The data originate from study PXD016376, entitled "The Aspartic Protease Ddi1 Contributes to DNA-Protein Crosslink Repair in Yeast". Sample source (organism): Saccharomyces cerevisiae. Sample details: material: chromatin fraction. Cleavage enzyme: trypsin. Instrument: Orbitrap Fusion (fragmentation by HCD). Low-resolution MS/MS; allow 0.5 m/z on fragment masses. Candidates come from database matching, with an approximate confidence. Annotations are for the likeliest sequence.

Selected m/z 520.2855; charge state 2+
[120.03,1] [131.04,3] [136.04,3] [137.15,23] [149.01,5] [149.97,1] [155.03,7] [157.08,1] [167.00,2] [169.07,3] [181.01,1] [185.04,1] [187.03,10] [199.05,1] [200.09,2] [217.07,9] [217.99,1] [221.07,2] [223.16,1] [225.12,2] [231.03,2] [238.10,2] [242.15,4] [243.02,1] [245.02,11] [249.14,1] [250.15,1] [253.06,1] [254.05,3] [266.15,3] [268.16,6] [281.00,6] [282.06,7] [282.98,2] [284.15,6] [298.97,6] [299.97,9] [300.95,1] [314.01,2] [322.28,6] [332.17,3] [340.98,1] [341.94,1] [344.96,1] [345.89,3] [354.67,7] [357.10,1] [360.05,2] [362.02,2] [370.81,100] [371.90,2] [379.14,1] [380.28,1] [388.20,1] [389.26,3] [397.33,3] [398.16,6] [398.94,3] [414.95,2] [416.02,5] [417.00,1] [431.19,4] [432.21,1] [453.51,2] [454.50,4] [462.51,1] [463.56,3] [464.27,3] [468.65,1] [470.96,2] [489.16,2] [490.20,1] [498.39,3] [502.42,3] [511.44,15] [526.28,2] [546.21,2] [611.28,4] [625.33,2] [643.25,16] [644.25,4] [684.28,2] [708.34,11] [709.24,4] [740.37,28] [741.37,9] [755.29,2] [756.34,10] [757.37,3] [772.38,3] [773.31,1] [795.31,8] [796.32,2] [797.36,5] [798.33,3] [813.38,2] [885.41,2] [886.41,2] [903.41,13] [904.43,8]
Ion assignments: 155.03 y1; 268.16 y2; 397.33 y3; 526.28 y4; 756.34 y6; 903.41 y7; 284.15 b2; 643.25 b5; 772.38 b6; 137.15 y1-H2O; 266.15 b2-H2O; 511.44 precursor-H2O++; 644.25 b5 isotope; 757.37 y6 isotope; 773.31 b6 isotope; 904.43 y7 isotope
ID: K[Label:13C(6)15N(2)]FTEEELK[Label:13C(6)15N(2)]
Confidence: near certain
Mods: a heavy SILAC label on K1 and a heavy SILAC label on K8
Elemental formula: C34[13C]12H74N6[15N]4O16
Precursor mass error: -0.4 ppm
Explained intensity: 25%
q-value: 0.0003
Species: Saccharomyces cerevisiae
Order not fixed by the main ion series: T3-E4